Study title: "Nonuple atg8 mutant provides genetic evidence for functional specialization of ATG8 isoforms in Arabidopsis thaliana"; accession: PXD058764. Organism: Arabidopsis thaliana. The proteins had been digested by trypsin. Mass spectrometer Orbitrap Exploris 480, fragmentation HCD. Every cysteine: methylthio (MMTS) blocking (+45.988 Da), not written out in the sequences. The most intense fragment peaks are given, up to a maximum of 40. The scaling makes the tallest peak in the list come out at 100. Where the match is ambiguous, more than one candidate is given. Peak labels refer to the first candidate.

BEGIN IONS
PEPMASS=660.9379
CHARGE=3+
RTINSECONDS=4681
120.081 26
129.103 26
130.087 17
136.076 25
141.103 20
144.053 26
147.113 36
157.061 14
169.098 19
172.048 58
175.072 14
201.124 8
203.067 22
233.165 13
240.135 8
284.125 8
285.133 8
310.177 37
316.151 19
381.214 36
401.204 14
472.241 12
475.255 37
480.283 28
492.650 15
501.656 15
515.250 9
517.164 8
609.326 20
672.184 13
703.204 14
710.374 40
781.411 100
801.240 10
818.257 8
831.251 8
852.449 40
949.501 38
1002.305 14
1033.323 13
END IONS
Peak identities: 781.411 is y7 | 710.374 is y6 | 852.449 is y8 | 949.501 is y9 | 310.177 is y2 | 475.255 is y9++ | 381.214 is y3 | 147.113 is y1 | 480.283 is y4 | 129.103 is y1-H2O | 120.081 is imm(F) | 136.076 is imm(Y) | 203.067 is b2 | 609.326 is y5 | 141.103 is int PA-CO | 169.098 is int PA | 316.151 is b3 | 130.087 is y1-NH3 | 401.204 is int ATEV | 175.072 is a2 | 240.135 is int PAA
Leading candidate: SDLFADESNPAATEVAYK with an iron(III) ion in place of three protons (+52.911 Da); the site is not settled 0.90